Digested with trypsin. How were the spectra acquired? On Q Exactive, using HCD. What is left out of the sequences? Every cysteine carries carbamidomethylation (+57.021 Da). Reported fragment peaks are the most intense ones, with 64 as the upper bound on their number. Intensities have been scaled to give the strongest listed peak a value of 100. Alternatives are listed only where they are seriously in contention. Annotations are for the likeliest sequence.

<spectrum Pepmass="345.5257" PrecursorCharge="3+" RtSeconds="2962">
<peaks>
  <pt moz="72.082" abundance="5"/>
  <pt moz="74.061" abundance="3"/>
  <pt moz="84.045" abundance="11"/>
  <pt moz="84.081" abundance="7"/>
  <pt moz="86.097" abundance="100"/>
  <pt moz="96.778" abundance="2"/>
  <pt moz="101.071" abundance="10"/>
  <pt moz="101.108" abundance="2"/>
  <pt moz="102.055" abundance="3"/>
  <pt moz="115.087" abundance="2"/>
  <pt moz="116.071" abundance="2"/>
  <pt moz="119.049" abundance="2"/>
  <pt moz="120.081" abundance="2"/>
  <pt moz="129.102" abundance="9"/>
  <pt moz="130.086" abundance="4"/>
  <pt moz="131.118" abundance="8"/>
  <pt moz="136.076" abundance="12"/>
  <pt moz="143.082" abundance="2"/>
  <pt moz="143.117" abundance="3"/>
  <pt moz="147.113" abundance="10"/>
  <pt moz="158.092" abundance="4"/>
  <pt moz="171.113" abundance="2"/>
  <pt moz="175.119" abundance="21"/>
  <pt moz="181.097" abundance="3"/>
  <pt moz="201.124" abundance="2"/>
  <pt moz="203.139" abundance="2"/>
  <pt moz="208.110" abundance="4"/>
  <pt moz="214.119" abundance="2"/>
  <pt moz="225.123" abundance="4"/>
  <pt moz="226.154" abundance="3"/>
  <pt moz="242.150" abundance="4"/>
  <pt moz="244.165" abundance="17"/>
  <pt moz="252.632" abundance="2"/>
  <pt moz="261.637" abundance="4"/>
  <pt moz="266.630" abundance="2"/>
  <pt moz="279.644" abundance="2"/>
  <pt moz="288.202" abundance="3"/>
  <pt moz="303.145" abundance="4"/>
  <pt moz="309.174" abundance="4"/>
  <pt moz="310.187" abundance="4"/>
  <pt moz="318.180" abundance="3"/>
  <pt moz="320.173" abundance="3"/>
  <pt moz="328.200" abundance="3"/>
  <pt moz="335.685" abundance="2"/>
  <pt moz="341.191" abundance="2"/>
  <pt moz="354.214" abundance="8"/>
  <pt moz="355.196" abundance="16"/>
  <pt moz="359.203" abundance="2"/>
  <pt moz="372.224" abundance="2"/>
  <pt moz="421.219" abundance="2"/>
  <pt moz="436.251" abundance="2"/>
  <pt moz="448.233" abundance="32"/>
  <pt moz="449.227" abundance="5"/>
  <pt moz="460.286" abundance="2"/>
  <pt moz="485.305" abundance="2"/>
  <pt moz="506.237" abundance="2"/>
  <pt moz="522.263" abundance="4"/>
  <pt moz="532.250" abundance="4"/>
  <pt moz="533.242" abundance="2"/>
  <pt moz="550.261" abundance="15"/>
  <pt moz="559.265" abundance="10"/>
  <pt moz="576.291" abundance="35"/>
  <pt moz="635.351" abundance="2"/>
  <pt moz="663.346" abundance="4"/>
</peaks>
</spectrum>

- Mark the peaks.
    147.113 y1 +K
  74.061 y1^2
  244.165 y2 +P
  372.224 y3 +Q
  485.305 y4 +I
  436.251 y7^2 +RET
  320.173 b2 +YR
  550.261 b4 +ET
  663.346 b5 +I
  129.102 y1-H2O
  130.086 y1-NH3
  226.154 y2-H2O
  354.214 y3-H2O
  355.196 y3-NH3
  303.145 b2-NH3
  532.250 b4-H2O
  266.630 b4-H2O^2
  421.219 a3
  522.263 a4
  635.351 a5
  242.150 internal-IQ
  84.045 immonium E-H2O
  84.081 immonium K-NH3
  86.097 immonium L/I
  101.071 immonium Q
  101.108 immonium K
  102.055 immonium E
  136.076 immonium Y

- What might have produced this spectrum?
  YRETIQPK 99%

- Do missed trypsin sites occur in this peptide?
  1 skipped, after R2.

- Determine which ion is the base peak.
  The ion observed at m/z 86.097 is immonium L/I. It represents the immonium ion of leucine or isoleucine.

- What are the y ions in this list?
  y1, y2, y3, y4 and y7.